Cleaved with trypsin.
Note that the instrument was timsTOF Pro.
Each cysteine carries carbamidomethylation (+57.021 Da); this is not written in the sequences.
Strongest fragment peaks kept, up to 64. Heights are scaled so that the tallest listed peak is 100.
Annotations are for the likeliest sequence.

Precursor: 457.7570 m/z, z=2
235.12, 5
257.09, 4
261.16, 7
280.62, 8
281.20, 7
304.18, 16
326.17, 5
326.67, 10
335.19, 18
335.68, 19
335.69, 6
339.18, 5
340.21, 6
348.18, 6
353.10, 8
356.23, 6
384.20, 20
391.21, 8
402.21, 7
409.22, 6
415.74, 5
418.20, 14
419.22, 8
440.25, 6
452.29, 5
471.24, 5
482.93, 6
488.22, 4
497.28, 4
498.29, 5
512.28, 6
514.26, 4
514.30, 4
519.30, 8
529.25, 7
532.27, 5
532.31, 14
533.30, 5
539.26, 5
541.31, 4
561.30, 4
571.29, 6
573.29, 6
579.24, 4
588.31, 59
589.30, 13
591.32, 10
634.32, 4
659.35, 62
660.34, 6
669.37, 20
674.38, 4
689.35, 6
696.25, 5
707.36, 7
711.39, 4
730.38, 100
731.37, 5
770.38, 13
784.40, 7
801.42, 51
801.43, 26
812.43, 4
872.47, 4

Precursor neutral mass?
913.499 Da. Working: subtract the proton mass 1.00728 from the m/z, then multiply by 2.

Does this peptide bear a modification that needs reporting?
No, there is none to report.

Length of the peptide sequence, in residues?
9 residues long.

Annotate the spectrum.
418.20 [y3] | 514.26 [y4-NH3] | 571.29 [y5-NH3] | 588.31 [y5] | 659.35 [y6] | 730.38 [y7] | 784.40 [y8-NH3] | 801.42 [y8]

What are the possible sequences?
IAAAGLQDR, 0.99

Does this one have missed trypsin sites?
None.

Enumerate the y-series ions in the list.
y3, y5, y6, y7 and y8.